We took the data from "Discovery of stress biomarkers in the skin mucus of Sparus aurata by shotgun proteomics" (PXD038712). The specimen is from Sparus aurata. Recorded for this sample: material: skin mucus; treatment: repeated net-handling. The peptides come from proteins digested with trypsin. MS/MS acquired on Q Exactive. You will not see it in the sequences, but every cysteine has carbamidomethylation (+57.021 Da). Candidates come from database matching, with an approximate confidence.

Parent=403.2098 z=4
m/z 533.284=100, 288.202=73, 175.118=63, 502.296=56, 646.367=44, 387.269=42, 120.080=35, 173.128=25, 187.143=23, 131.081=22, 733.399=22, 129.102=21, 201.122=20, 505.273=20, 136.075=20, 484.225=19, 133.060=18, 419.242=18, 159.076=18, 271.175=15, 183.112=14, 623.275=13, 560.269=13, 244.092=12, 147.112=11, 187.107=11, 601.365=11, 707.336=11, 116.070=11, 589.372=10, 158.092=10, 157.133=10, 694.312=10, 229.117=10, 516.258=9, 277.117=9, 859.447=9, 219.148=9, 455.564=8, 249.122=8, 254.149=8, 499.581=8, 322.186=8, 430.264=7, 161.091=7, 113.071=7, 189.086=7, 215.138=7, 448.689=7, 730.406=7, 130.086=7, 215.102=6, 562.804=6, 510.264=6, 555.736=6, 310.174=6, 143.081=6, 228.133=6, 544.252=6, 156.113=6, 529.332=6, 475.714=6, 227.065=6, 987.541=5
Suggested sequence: LDQEHKEEVDVLR, probability 0.99
Share of listed intensity explained: 33%
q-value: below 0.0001
Source protein: Keratin, type I cytoskeletal 18-like (LOC115577206, A0A671WW90)
Organism: Sparus aurata
Neutral mass: 1608.810 Da
Residues the ladder does not order: Q3-E4
Explained peaks: 158.092 (y1-NH3); 175.118 (y1); 201.122 (a2); 229.117 (b2); 271.175 (y2-NH3); 288.202 (y2); 387.269 (y3); 499.581 (y12^3); 502.296 (y4); 562.804 (y9^2); 601.365 (y5); 623.275 (b5); 730.406 (y6); 859.447 (y7); 987.541 (y8)